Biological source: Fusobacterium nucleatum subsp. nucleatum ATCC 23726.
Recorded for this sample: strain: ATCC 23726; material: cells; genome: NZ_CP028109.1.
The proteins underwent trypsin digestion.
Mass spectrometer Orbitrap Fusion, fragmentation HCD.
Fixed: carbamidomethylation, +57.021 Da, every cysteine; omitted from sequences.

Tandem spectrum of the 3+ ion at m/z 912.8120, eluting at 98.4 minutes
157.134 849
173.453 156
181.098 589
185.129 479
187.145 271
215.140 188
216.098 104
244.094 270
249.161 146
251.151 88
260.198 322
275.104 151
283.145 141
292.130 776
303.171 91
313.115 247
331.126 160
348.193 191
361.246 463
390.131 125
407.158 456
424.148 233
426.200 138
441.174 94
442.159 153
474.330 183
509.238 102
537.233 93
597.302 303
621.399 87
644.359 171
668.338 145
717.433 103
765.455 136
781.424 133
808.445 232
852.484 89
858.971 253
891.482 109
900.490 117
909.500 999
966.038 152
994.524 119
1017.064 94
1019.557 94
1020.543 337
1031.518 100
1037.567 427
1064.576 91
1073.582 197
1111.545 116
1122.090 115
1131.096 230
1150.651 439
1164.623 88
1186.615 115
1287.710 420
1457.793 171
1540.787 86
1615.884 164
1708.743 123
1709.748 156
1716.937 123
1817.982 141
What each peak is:
mz,ion
157.134,a2
185.129,b2
187.145,int TI-CO
215.140,int TI
216.098,int GGT
244.094,int QD
251.151,int LH
260.198,y2
292.130,int YQ
331.126,int DGGT
348.193,b3
361.246,y3
407.158,int YQD
474.330,y4
621.399,y5
644.359,y12^2+
765.455,y7
808.445,y16^2+
852.484,y8
858.971,y17^2+
900.490,y18-H2O^2+
909.500,y9
966.038,y19^2+
1019.557,y10-H2O
1020.543,y10-NH3
1037.567,y10
1064.576,y22-H2O^2+
1073.582,y22^2+
1122.090,y23-H2O^2+
1131.096,y23^2+
1150.651,y11
1186.615,y24-NH3^2+
1287.710,y12
1615.884,y16
1716.937,y17
1817.982,y18
Best hit: AIYQDGGTITTGTGLHIQGSGSFLTLK
Confidence in the match: near certain
Competing matches: nothing close
Mods: none
Precursor mass error: +0.4 ppm
Intensity explained: 70%
Bonds covered: 18 of 26
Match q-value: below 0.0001
Organism: Fusobacterium nucleatum